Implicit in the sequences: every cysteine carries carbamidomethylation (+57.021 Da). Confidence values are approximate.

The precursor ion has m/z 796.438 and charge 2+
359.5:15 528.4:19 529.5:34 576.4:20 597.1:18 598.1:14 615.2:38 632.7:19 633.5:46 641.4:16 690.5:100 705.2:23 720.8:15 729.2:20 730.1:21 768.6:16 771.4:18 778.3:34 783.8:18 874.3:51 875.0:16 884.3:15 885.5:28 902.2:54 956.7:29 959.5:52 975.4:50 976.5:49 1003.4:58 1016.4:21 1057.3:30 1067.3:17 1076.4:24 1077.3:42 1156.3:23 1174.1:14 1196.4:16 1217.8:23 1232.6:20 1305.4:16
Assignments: 576.4 -> y6 | 633.5 -> y7 +G | 690.5 -> y8 +G | 874.3 -> y10 +AL | 1003.4 -> y11 +E | 1217.8 -> y13 +TL | 959.5 -> b9 | 1016.4 -> b10 +G | 771.4 -> b7-H2O | 885.5 -> b8-NH3
Match: FINTLEALGGSASLAK
Probability correct: 90%
Modifications: none | Formula: C71H118N18O23 | Monoisotopic mass: 1590.8617 Da | Intensity explained: 36% | Backbone bonds with an ion: 6 of 15 | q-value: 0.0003 | Measured neutral mass: 1590.861 Da | Stretches of unproven order: F1-N3, T4-L5, A7-L8, S11-K16

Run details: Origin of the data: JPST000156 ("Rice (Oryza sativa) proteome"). Taxon: Oryza sativa. Shotgun proteogenomics of undifferentiated cultured rice cells to build a proteome database that maps peptides to the rice genome and finds novel gene features. Tryptic digests were analysed unfractionated or after strong cation exchange or isoelectric focusing fractionation. Experimental condition: material: undifferentiated cultured cells; extract: tryptic digest. Proteins were subjected to digestion with trypsin. The instrument was LTQ Orbitrap. The fragment scans are low resolution (about ±0.5 m/z).